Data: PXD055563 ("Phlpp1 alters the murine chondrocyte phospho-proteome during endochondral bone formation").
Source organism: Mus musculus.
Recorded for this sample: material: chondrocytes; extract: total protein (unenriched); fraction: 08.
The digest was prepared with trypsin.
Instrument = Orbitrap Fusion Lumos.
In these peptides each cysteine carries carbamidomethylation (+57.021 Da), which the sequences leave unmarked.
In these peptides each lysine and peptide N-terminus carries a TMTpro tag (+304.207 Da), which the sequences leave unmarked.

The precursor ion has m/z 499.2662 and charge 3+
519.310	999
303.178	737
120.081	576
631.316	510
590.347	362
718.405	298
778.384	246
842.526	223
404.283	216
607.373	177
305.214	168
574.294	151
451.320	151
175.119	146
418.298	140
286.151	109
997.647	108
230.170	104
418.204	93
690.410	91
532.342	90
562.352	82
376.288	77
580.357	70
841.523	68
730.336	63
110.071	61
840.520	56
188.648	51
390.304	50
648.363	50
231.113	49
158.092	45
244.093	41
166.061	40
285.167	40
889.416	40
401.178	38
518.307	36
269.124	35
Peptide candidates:
  VDAQFGGVDQR	99%
PTMs: only the fixed ones
Precursor error: +1.1 ppm
Intensity explained: 76%
Bond coverage: 9 of 10
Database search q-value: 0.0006
Measured neutral mass: 1494.777 Da
Identified fragments:
519.310	999 "b2"
303.178	737 "y2"
120.081	576 "F immonium"
631.316	510 "y6"
590.347	362 "b3"
718.405	298 "b4"
778.384	246 "y7"
842.526	223 "unassigned"
404.283	216 "b1"
607.373	177 "unassigned"
305.214	168 "intact tag"
574.294	151 "y5"
451.320	151 "unassigned"
175.119	146 "y1"
418.298	140 "unassigned"
286.151	109 "y2-NH3"
997.647	108 "unassigned"
230.170	104 "unassigned"
418.204	93 "y3"
690.410	91 "a4"
532.342	90 "unassigned"
562.352	82 "a3"
376.288	77 "a1"
580.357	70 "unassigned"
841.523	68 "unassigned"
730.336	63 "unassigned"
110.071	61 "unassigned"
840.520	56 "unassigned"
188.648	51 "unassigned"
390.304	50 "unassigned"
648.363	50 "unassigned"
231.113	49 "unassigned"
158.092	45 "y1-NH3"
244.093	41 "int DQ"
166.061	40 "unassigned"
285.167	40 "y2-H2O"
889.416	40 "y8-NH3"
401.178	38 "y3-NH3"
518.307	36 "unassigned"
269.124	35 "unassigned"